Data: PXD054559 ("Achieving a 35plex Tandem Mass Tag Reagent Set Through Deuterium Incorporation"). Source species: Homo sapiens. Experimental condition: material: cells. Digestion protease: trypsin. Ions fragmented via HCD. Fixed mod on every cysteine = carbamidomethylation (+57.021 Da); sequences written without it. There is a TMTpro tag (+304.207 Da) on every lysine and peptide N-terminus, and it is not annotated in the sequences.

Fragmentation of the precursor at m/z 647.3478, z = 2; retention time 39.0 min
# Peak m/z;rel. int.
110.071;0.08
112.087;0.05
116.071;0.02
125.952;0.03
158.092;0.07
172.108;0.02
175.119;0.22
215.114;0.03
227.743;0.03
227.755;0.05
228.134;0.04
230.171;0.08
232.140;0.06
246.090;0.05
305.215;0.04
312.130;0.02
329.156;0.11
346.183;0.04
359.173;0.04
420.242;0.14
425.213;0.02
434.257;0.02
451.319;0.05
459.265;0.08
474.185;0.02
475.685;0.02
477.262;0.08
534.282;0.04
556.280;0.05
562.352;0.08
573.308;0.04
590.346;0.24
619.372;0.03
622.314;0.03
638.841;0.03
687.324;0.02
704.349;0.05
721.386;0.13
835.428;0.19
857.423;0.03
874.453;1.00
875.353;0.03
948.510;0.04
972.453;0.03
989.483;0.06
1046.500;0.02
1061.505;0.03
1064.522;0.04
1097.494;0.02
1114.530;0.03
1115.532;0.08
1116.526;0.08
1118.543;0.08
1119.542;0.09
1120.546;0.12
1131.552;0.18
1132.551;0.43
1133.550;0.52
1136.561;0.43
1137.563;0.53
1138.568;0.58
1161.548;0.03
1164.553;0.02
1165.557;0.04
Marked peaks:
y1 +R: 175.119
y2 +G: 232.140
y3 +N: 346.183
y4 +L: 459.265
y5 +N: 573.308
y6 +M: 704.349
y8 +GI: 874.453
b1 +D: 420.242
b2 +G: 477.262
b3 +I: 590.346
b4 +M: 721.386
b5 +N: 835.428
b6 +L: 948.510
y1-17: 158.092
y2-17: 215.114
y3-17: 329.156
y5-17: 556.280
y6-17: 687.324
y8-17: 857.423
a3: 562.352
int(IMN): 359.173
imm(R-17): 112.087
cleaved tag: 305.215
Interpretation: DGIMNLNGR
Certainty: 0.99
Alternative assignments: n/a
Mods: only the fixed ones | Formula: C47[13C]7H93N15[15N]2O17S | Theoretical neutral mass: 1292.6832 Da | Intensity explained: 40% | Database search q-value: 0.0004 | Protein's organism: Homo sapiens